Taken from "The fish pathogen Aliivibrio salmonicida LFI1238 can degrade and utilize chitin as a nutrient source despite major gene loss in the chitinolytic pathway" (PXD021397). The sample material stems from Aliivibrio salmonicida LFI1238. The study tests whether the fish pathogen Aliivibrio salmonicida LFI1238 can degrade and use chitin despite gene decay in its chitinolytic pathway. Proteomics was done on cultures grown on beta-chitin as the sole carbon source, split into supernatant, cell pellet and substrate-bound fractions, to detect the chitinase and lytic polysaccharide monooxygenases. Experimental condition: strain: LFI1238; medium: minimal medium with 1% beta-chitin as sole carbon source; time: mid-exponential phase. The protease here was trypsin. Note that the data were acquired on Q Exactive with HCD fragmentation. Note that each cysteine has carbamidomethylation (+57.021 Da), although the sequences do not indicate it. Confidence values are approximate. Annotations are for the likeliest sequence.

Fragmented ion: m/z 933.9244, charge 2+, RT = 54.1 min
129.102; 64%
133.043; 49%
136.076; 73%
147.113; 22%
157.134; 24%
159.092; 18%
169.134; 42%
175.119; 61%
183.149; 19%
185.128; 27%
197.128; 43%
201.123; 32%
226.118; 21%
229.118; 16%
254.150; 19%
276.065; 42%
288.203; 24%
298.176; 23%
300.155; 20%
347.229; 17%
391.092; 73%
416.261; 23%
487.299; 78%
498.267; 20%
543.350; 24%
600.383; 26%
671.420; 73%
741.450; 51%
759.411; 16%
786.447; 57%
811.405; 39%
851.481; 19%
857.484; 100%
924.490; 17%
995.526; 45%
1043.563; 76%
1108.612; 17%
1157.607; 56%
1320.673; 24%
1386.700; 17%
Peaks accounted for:
  175.119 y1 +R
  288.203 y2 +L
  416.261 y3 +Q
  487.299 y4 +A
  600.383 y5 +I
  671.420 y6 +A
  786.447 y7 +D
  857.484 y8 +A
  1043.563 y9 +W
  1157.607 y10 +N
  1320.673 y11 +Y
  129.102 a2
  157.134 int AI-CO
  185.128 int AI
  276.065 int CD
  300.155 int DAI
  391.092 int CDD
  133.043 imm. C(cam)
  136.076 imm. Y
  159.092 imm. W
Match: GVCDDYNWADAIAQLR
Match probability: 99%
Chemical formula: C80H119N23O27S
Calculated monoisotopic mass: 1865.8366 Da
Explained intensity: 65%
Bond coverage: 11 of 15
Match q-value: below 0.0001
Source protein: Uridylate kinase (pyrH, B6EK55)
Position in protein: 112-127
Taxon: Aliivibrio salmonicida
Neutral mass: 1865.834 Da
Order not fixed by the main ion series: G1-D5